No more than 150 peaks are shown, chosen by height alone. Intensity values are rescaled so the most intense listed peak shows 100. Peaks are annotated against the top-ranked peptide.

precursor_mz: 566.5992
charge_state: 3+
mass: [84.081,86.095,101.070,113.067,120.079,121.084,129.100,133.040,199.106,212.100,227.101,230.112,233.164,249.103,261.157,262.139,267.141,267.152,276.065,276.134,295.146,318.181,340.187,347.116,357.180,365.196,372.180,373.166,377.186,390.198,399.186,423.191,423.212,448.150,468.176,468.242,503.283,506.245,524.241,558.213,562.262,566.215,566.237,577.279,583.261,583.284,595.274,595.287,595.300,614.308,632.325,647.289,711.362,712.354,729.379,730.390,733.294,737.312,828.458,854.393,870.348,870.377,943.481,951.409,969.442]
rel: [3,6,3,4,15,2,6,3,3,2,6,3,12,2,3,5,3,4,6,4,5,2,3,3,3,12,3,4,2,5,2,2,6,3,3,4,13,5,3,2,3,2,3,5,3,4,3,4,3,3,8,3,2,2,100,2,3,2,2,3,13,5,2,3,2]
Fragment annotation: 262.139: y2+, 390.198: y3+, 503.283: y4+, 632.325: y5+, 729.379: y6+, 365.196: y6++, 828.458: y7+, 943.481: y8+, 295.146: b2+, 524.241: b4+, 595.287: b5+, 870.348: b7+, 373.166: y3-NH3+, 614.308: y5-H2O+, 711.362: y6-H2O+, 712.354: y6-NH3+, 506.245: b4-H2O+, 577.279: b5-H2O+, 737.312: b6-H2O+, 951.409: b8-H2O+, 267.152: a2+, 199.106: PE-CO internal, 227.101: PE internal, 230.112: QT internal, 276.065: C[Carbamidomethyl]D internal, 276.134: FQ internal, 340.187: PEL internal, 357.180: LQD internal, 377.186: FQT internal, 448.150: TAC[Carbamidomethyl]D internal, 84.081: imm(K-NH3), 86.095: imm(L/I), 101.070: imm(Q), 120.079: imm(F), 121.084: imm(F) 13C
Match: FFQTAC[Carbamidomethyl]DVPELQDK 99%
Modified residues: carbamidomethylation on C6
Molecular formula: C75H112N18O25S
Calculated mass: 1696.7767 Da
Share of listed intensity explained: 72%
Backbone bonds with an ion: 10 of 13
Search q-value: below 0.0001
Source protein: Ras GTPase-activating-like protein IQGAP1 (IQGAP1, P46940)
Position in protein: 1265-1278
Taxon: Homo sapiens

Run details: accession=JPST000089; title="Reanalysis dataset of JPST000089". The sample material stems from Homo sapiens. Digestion: trypsin. The measurements were made on TripleTOF 5600.